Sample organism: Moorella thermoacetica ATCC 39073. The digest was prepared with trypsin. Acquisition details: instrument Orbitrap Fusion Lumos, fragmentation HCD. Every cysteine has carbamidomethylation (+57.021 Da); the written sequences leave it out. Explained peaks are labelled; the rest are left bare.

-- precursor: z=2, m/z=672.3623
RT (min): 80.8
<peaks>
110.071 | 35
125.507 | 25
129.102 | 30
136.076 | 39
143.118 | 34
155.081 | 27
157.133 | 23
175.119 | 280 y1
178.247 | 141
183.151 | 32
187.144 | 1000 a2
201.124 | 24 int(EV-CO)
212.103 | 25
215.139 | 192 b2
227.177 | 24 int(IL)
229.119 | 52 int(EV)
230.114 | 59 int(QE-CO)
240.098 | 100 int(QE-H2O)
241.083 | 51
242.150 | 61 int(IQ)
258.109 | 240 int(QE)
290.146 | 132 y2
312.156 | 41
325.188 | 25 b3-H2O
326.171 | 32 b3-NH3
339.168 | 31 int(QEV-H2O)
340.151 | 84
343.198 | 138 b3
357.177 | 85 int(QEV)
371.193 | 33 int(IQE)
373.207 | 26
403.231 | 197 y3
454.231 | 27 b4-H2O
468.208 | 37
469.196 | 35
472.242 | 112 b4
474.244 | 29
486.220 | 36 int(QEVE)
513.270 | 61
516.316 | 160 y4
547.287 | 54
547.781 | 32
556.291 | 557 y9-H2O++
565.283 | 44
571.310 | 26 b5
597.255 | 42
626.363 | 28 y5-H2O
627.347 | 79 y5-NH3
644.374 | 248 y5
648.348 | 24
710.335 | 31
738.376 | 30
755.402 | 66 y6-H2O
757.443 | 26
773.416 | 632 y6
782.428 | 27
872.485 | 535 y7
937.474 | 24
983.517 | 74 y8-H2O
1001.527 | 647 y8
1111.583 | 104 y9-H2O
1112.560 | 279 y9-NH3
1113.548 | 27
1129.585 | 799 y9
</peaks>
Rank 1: TIQEVEQILDR
P(correct): 0.99
Competing matches: none
Modifications: none | Bonds covered: 9 of 10 | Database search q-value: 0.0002 | From protein: AAA+ ATPase domain-containing protein (Moth_0638, Q2RKS3) | Location: 314-324 | Organism: Moorella thermoacetica | Observed mass: 1342.710 Da | Specificity: one end was not made by the enzyme | Order not fixed by the main ion series: T1-I2